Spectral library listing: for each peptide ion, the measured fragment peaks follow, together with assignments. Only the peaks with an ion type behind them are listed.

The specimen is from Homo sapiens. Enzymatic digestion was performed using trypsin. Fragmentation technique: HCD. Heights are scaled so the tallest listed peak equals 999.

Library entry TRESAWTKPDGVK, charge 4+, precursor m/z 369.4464
129.102(928) "y1-H2O"
130.086(176) "y1-NH3"
147.113(271) "y1"
159.092(974) "imm(W)"
241.129(215) "b2-NH3"
258.157(129) "b2"
270.108(186) "internal-PDG"
303.202(255) "y3"
341.181(227) "internal-KPD"
359.204(118) "a3"
387.199(152) "b3"
446.235(216) "a4"
456.220(320) "b4-H2O"
474.230(493) "b4"
497.272(137) "y5-H2O"
515.282(999) "y5"
517.272(333) "a5"
545.267(284) "b5"
643.376(126) "y6"
744.424(191) "y7"
Certainty: 99%

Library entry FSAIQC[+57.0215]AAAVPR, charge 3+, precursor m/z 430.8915
101.071(87) "imm(Q)"
120.081(999) "imm(F)"
133.043(228) "imm(C(cam))"
158.093(82) "y1-NH3"
175.119(369) "y1"
185.127(128) "internal-AI"
207.113(84) "a2"
217.097(135) "b2-H2O"
255.145(322) "y2-NH3"
272.172(280) "y2"
288.134(215) "b3-H2O"
306.144(129) "b3"
371.240(174) "y3"
391.234(164) "a4"
419.229(143) "b4"
442.277(548) "y4"
513.315(818) "y5"
584.352(227) "y6"
744.381(130) "y7"
Certainty: 99%